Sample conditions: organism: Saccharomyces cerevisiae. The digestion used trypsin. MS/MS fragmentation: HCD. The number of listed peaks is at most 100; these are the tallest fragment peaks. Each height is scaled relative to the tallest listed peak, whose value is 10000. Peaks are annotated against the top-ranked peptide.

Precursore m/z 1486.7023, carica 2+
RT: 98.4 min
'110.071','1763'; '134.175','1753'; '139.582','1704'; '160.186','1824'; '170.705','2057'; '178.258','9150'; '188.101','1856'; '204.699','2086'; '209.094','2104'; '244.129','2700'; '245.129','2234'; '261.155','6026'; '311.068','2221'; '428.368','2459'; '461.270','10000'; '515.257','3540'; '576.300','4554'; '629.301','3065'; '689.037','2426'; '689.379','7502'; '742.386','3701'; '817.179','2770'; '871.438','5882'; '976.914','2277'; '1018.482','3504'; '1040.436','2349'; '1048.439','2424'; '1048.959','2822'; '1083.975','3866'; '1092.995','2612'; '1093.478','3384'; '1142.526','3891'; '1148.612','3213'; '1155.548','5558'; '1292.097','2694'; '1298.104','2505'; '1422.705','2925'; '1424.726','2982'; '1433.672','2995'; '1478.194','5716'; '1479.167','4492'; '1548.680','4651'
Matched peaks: 261.155 y2, 461.270 y4, 576.300 y5, 689.379 y6, 1148.612 y11, 1424.726 y13, 1298.104 y22(2+), 515.257 b4, 629.301 b5, 742.386 b6, 871.438 b7, 1018.482 b8, 1155.548 b9, 1433.672 b11, 1548.680 b12, 1092.995 b18(2+), 1142.526 b19(2+), 244.129 y2-17, 1048.439 b17-18(2+), 1048.959 b17-17(2+), 1083.975 b18-18(2+), 1478.194 precursor-17(2+), 110.071 Imm-H
Peptide call: TLYHNLEFHYDDFESTTAVLDSINK, 0.99
PTMs: none
Share of listed intensity explained: 64%
Backbone bonds with an ion: 15 of 24
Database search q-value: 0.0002